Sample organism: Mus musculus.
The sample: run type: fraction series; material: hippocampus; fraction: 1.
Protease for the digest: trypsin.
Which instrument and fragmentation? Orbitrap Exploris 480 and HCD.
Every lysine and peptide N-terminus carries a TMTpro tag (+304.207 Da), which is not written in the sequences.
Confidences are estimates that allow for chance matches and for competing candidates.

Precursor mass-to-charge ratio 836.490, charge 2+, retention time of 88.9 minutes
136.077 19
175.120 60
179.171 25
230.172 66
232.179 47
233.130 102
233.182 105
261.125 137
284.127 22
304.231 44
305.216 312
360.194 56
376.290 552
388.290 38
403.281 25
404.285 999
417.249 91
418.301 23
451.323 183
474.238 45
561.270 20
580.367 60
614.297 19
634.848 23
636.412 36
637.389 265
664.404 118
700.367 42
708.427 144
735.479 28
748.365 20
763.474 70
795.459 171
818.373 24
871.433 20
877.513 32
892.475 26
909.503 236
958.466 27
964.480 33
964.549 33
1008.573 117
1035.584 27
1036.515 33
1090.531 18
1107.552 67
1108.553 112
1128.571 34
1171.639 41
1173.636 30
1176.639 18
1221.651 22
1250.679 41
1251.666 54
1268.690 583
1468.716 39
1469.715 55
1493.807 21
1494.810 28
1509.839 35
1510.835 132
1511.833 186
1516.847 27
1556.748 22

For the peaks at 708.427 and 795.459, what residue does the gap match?
The match is serine (S): gap 87.032, residue mass 87.032.

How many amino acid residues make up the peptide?
Peptide length = 10 residues.

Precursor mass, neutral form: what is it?
Computed: 1670.965 Da. Method: (m/z − 1.00728) × 2.

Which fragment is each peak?
404.285 [b1], 1268.690 [y9], 376.290 [a1], 305.216 [cleaved tag], 637.389 [y3], 909.503 [y6], 451.323 [y1], 795.459 [y5], 708.427 [y4], 261.125 [internal-PY], 664.404 [b3], 1008.573 [y7], 233.130 [internal-PY-CO], 763.474 [b4], 580.367 [y2], 360.194 [internal-PYV], 1251.666 [y9-NH3], 474.238 [internal-PYVN], 1171.639 [y8], 1250.679 [y9-H2O], 636.412 [a3], 964.549 [b6], 877.513 [b5], 735.479 [a4], 1035.584 [b7], 892.475 [y6-NH3], 634.848 [y9^2], 1221.651 [b9], 561.270 [internal-PYVNS], 136.077 [imm(Y)]

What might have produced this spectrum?
VPYVNSAGEK - secure, 99%

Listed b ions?
b1, b3, b4, b5, b6, b7 and b9.

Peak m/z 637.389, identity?
At m/z 637.389 the ion is y3, which denotes the last 3 residues (GEK), charge 1+.

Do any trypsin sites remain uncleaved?
No, none.